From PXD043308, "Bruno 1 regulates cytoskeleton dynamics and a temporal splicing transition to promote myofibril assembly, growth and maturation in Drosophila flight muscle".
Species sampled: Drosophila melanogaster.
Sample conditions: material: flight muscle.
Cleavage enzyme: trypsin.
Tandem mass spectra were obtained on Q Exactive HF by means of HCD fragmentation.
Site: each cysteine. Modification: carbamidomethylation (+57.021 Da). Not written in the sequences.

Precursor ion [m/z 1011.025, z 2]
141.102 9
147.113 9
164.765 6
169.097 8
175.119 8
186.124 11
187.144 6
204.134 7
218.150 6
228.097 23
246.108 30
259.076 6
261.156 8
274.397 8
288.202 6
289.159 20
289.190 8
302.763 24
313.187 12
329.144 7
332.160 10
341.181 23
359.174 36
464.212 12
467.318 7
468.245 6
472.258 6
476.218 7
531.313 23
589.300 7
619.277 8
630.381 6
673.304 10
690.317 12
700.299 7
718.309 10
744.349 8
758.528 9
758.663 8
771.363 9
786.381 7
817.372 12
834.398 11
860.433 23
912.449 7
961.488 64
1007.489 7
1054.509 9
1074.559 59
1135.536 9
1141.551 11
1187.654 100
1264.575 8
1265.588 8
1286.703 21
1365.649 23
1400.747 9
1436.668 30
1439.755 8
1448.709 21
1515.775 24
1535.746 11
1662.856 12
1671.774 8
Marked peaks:
* 147.11 = y1+ +K
* 218.15 = y2+ +A
* 289.19 = y3+ +A
* 531.31 = y5+ +EL
* 630.38 = y6+ +V
* 860.43 = y8+ +DD
* 961.49 = y9+ +T
* 1074.56 = y10+ +I
* 1187.65 = y11+ +L
* 1286.70 = y12+ +V
* 1400.75 = y13+ +N
* 1515.78 = y14+ +D
* 1662.86 = y15+ +F
* 246.11 = b3+ +SGT
* 834.40 = b8+
* 228.10 = b3-H2O+
* 341.18 = b4-H2O+
* 718.31 = b7-NH3+
* 817.37 = b8-NH3+
* 329.14 = internal DNV
Possible identities:
1. SGTIFDNVLITDDVELAAK (confident)
Molecular formula: C89H145N21O32; Backbone bonds with an ion: 14 of 18; Measured neutral mass: 2020.035 Da; Stretches of unproven order: S1-T3, E15-L16